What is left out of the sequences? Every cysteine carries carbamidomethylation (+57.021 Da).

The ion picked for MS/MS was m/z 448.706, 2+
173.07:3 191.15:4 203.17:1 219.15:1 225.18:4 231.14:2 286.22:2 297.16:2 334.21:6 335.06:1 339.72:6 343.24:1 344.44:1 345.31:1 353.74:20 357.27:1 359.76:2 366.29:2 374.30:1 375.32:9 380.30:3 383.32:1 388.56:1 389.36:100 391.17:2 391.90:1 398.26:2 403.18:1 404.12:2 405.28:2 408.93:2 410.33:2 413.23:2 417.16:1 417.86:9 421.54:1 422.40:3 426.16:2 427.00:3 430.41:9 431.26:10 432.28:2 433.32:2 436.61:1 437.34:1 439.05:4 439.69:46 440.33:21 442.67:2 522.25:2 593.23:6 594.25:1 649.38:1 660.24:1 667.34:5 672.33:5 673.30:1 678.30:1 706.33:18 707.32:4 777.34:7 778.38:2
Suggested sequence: SHCHALAT - secure
Modified residues: only the fixed ones
Chemical formula: C36H57N13O12S
Calculated mass: 895.3970 Da
Intensity explained: 64%
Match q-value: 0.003
Protein's organism: Homo sapiens
Neutral mass: 895.397 Da
Termini: one end was not made by the enzyme
Peak labels:
y2-18	173.07
y2	191.15
b2	225.18
b6^2+	353.74
y4	375.32
b7^2+	389.36
y7^2+	405.28
parent-18^2+	439.69
b4	522.25
b5	593.23
b5 isotope	594.25
y6	672.33
y6 isotope	673.30
b6	706.33
b6 isotope	707.32
b7	777.34
b7 isotope	778.38

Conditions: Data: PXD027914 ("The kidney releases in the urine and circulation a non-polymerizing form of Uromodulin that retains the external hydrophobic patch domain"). Taxon: Homo sapiens. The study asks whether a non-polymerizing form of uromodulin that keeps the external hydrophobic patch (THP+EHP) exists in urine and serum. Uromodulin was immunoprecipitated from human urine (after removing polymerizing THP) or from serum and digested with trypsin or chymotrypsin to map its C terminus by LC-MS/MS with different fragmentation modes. Sample conditions: method: Orbitrap Fusion Lumos, chymotrypsin digest, CID. Proteins were digested with chymotrypsin. Fragmentation: CID. Fragment tolerance: 0.5 m/z.